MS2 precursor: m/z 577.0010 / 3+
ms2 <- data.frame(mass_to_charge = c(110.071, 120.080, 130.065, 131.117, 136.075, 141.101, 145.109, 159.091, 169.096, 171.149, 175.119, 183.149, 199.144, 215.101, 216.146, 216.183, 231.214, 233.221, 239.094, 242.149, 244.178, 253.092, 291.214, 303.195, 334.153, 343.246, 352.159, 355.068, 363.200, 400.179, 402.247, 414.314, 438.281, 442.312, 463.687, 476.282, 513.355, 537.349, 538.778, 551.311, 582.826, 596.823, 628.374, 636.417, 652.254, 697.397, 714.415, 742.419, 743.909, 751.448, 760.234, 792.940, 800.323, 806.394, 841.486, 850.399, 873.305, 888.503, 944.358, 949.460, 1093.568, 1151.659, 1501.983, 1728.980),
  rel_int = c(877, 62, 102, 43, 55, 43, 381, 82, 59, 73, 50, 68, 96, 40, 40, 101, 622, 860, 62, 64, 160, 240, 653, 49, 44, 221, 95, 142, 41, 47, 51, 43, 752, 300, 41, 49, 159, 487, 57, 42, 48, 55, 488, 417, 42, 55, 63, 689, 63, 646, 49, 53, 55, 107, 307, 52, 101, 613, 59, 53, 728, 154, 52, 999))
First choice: [+144.1021]-VVVADNVHDVVFK[+144.1021], secure, 99%
Formula: C74[13C]6H129N19[15N]2O21; Calculated monoisotopic mass: 1727.9814 Da; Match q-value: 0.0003; Neutral mass: 1727.981 Da; Residues the ladder does not order: none
Peak assignments:
291.214	y_1 +K[+144.1021]
438.281	y_2 +F
537.349	y_3 +V
636.417	y_4 +V
751.448	y_5 +D
888.503	y_6 +H
551.311	y_8++ +NV
244.178	b_1 +[+144.1021]-V
343.246	b_2 +V
442.312	b_3 +V
513.355	b_4 +A
628.374	b_5 +D
742.419	b_6 +N
841.486	b_7 +V
1093.568	b_9 +HD
596.823	b_10++ +V
538.778	b_9-NH3++
216.183	a_1
414.314	a_3
1728.980	precursor
171.149	int VV-CO
199.144	int VV
215.101	int DV
253.092	int HD
352.159	int VHD
400.179	int VADN
110.071	immonium H
120.080	immonium F
145.109	cleaved tag

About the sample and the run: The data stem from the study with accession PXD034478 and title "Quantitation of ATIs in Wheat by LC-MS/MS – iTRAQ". Organisms in this study: Triticum aestivum and Triticum turgidum subsp. durum. Sample conditions: material: wholemeal flour (grain); extract: total extractable protein (50% 1-propanol, Tris-HCl, DTT), tryptic peptides; itraq mix: control cultivar (114, 116) and ATI-silenced line (115, 117). Digested with trypsin. Instrument | Q Exactive HF.